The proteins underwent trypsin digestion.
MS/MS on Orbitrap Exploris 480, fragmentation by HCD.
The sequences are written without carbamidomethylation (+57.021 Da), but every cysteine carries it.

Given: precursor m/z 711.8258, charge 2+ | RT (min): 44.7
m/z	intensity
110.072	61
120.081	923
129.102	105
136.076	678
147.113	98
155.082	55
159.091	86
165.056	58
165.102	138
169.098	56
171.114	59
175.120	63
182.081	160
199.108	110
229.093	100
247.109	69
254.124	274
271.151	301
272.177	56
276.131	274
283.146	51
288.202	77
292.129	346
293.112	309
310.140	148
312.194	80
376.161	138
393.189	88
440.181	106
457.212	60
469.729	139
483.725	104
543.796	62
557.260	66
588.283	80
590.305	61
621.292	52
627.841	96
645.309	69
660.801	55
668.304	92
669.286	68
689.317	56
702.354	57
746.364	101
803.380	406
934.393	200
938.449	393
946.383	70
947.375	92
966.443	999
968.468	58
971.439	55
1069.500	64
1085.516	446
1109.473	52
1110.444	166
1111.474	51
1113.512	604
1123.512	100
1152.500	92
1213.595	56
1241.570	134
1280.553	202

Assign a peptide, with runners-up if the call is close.
NRPGYGTGYFQY (confidence 99%)

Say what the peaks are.
120.081 → imm(F)
136.076 → imm(Y)
155.082 → internal PG
182.081 → y1
254.124 → b2-NH3
271.151 → b2
292.129 → y2-H2O
293.112 → y2-NH3
310.140 → y2
393.189 → b8-H2O++
440.181 → y3-NH3
457.212 → y3
483.725 → b9++
557.260 → b10++
588.283 → b5
621.292 → b11++
645.309 → b6
746.364 → b7
803.380 → b8
938.449 → a9
966.443 → b9
1085.516 → a10
1113.512 → b10
1152.500 → y10
1241.570 → b11

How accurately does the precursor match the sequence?
The calculated value is m/z 711.8255, and the resulting error is +0.4 ppm.

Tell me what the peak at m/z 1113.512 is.
m/z 1113.512 represents b10, namely the first 10 residues (NRPGYGTGYF), charge 1+.